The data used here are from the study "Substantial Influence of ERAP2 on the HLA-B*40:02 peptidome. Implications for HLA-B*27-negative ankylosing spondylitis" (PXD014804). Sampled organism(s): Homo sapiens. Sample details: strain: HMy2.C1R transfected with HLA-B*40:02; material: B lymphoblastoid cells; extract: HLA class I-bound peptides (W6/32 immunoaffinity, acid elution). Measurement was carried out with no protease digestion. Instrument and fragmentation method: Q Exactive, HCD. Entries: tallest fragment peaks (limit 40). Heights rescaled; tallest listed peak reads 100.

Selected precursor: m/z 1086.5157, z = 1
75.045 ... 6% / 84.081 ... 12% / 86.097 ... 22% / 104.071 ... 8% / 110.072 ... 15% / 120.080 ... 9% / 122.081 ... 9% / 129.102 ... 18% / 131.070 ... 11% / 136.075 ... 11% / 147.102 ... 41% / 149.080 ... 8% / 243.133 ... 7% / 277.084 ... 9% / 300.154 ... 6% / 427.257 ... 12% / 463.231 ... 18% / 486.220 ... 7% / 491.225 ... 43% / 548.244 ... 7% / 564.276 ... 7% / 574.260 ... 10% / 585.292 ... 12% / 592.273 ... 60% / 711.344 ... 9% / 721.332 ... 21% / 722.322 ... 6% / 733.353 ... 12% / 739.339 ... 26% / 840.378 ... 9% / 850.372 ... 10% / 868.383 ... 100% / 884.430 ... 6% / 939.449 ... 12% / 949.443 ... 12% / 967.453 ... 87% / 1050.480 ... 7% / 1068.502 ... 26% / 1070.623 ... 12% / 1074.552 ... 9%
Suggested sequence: (pyro)-QELHTFEVT
Est. probability: 0.99
Modifications: cyclisation to pyroglutamate on the N-terminus
Elemental formula: C49H71N11O17
Calculated mass: 1085.5029 Da
Cleavages seen: 6 of 8
Source protein: Ubiquitin-like FUBI-ribosomal protein eS30 fusion protein (FAU, P62861)
Protein's organism: Homo sapiens
Measured neutral mass: 1085.508 Da
Ion assignments:
m/z 86.097: imm. L/I
m/z 110.072: imm. H
m/z 120.080: imm. F
m/z 243.133: int(EL)
m/z 463.231: a4
m/z 491.225: b4
m/z 564.276: a5
m/z 574.260: b5-H2O
m/z 592.273: b5
m/z 711.344: a6
m/z 721.332: b6-H2O
m/z 733.353: y6
m/z 739.339: b6
m/z 850.372: b7-H2O
m/z 868.383: b7
m/z 949.443: b8-H2O
m/z 967.453: b8
m/z 1068.502: precursor-H2O